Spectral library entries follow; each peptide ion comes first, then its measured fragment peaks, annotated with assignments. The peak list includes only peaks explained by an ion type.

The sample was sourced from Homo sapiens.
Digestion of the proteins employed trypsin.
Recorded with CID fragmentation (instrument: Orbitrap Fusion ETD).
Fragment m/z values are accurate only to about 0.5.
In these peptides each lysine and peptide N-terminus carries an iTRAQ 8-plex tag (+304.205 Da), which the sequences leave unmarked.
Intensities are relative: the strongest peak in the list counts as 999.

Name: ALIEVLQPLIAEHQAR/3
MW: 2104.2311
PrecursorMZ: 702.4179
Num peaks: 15
517.84 287 y9^2
584.89 128 b8^2
602.41 190 b3
640.35 147 y5
641.36 208 b9^2
693.37 999 y6-18
711.34 206 y6
731.51 353 b4
732.49 123 b4 isotope
824.49 130 y7
830.52 306 b5
943.62 148 b6
1034.62 505 y9
1035.59 293 y9 isotope
1071.71 345 b7
Conf.: near certain